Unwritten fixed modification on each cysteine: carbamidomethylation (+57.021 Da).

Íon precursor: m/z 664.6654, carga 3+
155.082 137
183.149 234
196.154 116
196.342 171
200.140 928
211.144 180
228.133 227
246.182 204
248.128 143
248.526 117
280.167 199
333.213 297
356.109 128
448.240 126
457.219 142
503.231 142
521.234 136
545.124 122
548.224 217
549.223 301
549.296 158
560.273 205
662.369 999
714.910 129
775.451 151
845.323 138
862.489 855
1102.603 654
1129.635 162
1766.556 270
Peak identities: 246.182 y2 | 333.213 y3 | 448.240 y4 | 549.296 y5 | 662.369 y6 | 775.451 y7 | 862.489 y8 | 1129.635 y11 | 356.109 b3-H2O | 845.323 b7-H2O | 155.082 int. GP | 183.149 int. PL-CO | 211.144 int. PL
Proposed peptide: EDEEFNVGPLSILTN[Deamidated]SVK, probability 0.90
Error: +0.4 ppm
Matched intensity: 47%
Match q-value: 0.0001
Protein match: Probable small nuclear ribonucleoprotein Sm D2 (snr-4, Q18786)
Residues: 20-37
Species: Caenorhabditis elegans
Precursor neutral mass: 1990.974 Da

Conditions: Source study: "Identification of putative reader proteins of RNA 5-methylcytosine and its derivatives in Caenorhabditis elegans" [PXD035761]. The analysed material came from Caenorhabditis elegans. Protease used: trypsin. Recorded on Q Exactive. The software merged each recognised isotope cluster into one peak at charge 1.